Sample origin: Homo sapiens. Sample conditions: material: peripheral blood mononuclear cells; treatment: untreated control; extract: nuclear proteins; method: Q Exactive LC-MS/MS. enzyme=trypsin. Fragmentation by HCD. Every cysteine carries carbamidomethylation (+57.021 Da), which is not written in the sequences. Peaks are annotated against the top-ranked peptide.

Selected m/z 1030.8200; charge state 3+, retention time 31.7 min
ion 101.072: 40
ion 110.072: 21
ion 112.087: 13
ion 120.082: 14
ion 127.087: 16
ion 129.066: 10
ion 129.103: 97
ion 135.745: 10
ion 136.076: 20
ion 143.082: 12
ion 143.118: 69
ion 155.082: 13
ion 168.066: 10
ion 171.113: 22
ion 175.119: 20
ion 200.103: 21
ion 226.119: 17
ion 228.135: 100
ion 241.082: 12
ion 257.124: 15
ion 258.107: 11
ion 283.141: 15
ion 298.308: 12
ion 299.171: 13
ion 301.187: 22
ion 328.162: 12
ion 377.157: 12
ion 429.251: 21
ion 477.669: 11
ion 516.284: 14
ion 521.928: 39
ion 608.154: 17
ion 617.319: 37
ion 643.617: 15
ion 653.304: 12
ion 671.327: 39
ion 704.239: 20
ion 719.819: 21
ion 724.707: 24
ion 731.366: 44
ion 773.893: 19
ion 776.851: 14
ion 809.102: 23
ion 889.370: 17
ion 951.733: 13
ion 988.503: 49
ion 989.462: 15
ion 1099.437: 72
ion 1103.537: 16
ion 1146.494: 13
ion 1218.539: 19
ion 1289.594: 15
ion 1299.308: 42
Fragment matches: 301.187 y3+ | 429.251 y5+ | 516.284 y6+ | 617.319 y7+ | 731.366 y8+ | 988.503 y11+ | 1103.537 y12+ | 1218.539 y13+ | 1289.594 y14+ | 171.113 b2+ | 228.135 b3+ | 299.171 b4+ | 129.103 y1-H2O+ | 143.118 a2+ | 226.119 internal AGP | 257.124 internal GAQ | 258.107 internal GEA | 283.141 internal GAGP | 328.162 internal GAQA | 101.072 Imm-Q | 112.087 Imm-R-NH3
Putative peptide: AVGAQASVGSRSEGEGEAASADDGSLNTSGAGPK (prob. 90%)
Modified residues: none
Formula: C122H200N40O54
Cleavages seen: 12 of 33
Organism: Homo sapiens
Neutral mass: 3089.438 Da
Stretches of unproven order: A1-V2, Q5-S20, G24-L26, G30-A31, G32-K34